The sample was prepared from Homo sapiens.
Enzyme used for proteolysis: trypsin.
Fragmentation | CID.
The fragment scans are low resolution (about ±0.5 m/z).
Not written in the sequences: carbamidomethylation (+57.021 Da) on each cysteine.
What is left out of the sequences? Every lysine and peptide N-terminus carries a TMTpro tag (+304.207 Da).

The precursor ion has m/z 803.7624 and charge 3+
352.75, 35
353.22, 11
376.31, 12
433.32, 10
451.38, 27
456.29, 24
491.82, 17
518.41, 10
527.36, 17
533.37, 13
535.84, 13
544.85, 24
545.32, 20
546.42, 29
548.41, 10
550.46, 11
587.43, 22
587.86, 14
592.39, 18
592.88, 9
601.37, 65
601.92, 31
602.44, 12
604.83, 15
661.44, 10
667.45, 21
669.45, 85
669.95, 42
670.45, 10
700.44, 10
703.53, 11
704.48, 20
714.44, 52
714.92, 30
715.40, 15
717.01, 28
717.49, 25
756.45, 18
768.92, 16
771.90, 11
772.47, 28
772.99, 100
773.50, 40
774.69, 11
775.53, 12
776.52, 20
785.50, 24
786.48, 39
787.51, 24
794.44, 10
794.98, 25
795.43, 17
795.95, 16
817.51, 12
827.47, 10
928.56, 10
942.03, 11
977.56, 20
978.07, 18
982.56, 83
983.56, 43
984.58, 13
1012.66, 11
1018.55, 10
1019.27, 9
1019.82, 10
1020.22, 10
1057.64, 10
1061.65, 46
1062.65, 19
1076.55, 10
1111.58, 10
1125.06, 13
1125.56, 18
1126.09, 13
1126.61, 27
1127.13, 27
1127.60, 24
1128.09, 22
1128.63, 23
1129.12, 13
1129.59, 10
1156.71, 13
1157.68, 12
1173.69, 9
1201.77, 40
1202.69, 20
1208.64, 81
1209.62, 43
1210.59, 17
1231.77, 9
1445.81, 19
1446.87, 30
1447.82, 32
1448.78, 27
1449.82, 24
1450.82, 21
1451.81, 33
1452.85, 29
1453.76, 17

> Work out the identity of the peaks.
{"b(3)++": 352.75, "a(1)+": 433.32, "y(4)+": 456.29, "y(9)++": 491.82, "y(5)+": 527.36, "b(7)++": 544.85, "b(8)++": 601.37, "y(11)++": 604.83, "y(12)++": 661.44, "b(3)+": 704.48, "b(10)++": 714.44, "y(7)+": 756.45, "b(4)+": 817.51, "b(12)++": 827.47, "b(14)++": 942.03, "b(15)++": 977.56, "y(9)+": 982.56, "y(9)+ iso1": 983.56, "y(10)+": 1111.58, "b(8)+": 1201.77, "b(8)+ iso1": 1202.69, "y(11)+": 1208.64, "y(11)+ iso1": 1209.62}

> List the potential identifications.
RQDLPSSLPEPETQAPPRS (99%)

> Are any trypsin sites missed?
The number of missed sites is 2: after R1 and R18.